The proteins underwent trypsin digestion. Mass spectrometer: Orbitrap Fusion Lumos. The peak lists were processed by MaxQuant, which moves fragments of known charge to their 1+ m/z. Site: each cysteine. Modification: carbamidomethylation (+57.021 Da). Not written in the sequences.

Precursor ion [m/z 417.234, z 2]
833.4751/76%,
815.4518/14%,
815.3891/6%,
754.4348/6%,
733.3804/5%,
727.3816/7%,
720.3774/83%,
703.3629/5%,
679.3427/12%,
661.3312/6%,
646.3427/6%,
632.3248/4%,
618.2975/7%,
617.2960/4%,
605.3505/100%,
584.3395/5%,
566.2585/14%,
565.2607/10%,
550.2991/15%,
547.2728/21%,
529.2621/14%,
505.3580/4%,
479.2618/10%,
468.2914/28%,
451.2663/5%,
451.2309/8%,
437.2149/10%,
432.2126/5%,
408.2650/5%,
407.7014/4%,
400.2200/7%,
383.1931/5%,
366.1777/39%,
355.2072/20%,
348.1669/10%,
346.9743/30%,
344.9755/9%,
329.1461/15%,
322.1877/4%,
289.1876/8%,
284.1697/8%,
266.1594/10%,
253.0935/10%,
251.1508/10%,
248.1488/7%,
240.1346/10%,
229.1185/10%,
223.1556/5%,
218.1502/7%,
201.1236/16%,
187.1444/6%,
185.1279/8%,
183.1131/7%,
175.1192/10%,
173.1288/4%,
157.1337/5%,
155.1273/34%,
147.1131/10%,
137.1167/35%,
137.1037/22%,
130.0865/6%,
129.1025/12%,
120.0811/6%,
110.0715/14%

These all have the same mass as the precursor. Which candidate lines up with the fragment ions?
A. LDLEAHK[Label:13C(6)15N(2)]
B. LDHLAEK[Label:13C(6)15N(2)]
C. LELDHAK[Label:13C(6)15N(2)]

The answer is B. Matched b and y ions: 5 for A, 12 for B and 3 for C.

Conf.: 99%
Annotated peaks:
mz,ion
110.0715,imm H
137.1167,y_1-H2O
155.1273,y_1
157.1337,internal LA-CO
185.1279,internal LA
201.1236,a_2
223.1556,internal HL-CO
229.1185,b_2
240.1346,b_4 2+
251.1508,internal HL
253.0935,internal DH
266.1594,y_2-H2O
284.1697,y_2
322.1877,internal HLA
348.1669,b_3-H2O
355.2072,y_3
366.1777,b_3
437.2149,internal DHLA
451.2309,internal HLAE
451.2663,y_4-NH3
468.2914,y_4
479.2618,b_4
550.2991,b_5
605.3505,y_5
661.3312,b_6-H2O
679.3427,b_6
720.3774,y_6